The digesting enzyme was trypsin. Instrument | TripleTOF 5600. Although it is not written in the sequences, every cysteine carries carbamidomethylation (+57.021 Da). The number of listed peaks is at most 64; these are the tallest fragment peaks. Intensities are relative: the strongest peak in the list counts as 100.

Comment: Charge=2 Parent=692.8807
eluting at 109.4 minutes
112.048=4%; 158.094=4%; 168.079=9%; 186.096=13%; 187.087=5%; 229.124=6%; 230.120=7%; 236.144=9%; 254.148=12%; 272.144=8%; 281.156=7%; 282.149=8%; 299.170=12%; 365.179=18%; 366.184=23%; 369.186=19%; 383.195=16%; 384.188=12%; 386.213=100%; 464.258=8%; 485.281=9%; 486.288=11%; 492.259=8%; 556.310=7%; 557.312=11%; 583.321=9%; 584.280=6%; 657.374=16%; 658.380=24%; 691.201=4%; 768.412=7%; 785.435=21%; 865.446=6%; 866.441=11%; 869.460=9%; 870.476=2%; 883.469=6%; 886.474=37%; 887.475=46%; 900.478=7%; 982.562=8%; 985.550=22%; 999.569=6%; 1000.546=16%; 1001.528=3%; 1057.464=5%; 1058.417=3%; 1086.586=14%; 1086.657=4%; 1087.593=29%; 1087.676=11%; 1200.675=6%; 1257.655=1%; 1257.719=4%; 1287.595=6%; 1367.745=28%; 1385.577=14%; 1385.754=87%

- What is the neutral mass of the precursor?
  The m/z less the proton mass (1.00728), all multiplied by 2, is 1383.747 Da.

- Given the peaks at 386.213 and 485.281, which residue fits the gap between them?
  It works out to 99.068, which fits valine (V) (residue mass 99.068).

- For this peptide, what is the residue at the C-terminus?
  That is arginine (R).

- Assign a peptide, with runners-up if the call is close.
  {"QGITVTQTAVPGGR": "99%"}

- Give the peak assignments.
  158.09 a2
168.08 b2-H2O
254.15 int(VPG)
281.16 b3-H2O
282.15 b3-NH3
299.17 b3
369.19 y4-NH3
383.20 b4-NH3
386.21 y4
485.28 y5
556.31 y6
657.37 y7
768.41 y8-NH3
785.44 y8
869.46 y9-NH3
886.47 y9
900.48 b9
985.55 y10
1086.59 y11

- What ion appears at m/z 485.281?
  The peak at m/z 485.281 is assigned to y5, which represents the last 5 residues (VPGGR), charge 1+.